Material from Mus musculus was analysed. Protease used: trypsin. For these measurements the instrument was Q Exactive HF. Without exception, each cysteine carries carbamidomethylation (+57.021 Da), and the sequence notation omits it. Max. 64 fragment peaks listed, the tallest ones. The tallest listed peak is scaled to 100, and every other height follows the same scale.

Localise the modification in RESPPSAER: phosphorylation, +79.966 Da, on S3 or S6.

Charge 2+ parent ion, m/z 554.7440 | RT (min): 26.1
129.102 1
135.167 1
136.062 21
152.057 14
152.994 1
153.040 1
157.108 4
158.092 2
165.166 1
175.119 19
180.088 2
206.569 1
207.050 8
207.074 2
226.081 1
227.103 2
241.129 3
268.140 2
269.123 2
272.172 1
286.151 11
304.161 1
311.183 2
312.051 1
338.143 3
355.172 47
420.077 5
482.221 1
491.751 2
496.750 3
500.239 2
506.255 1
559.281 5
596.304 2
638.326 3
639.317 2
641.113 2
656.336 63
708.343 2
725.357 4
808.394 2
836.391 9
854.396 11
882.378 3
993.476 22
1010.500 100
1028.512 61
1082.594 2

The modification lies on S3, hence RES[+79.9663]PPSAER. The ion evidence from y5 at 559.281 and y6 at 656.336 matches a modified S3 and not a modification on S6.

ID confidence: very high
Interpreted peaks: 157.108 = y1-18; 158.092 = y1-17; 175.119 = y1; 268.140 = b2-18; 269.123 = b2-17; 286.151 = b2; 304.161 = y2; 355.172 = b3-98; 482.221 = int(PPSAE); 559.281 = y5; 638.326 = y6-18; 656.336 = y6; 725.357 = y7-98; 836.391 = b8-98; 854.396 = y8-98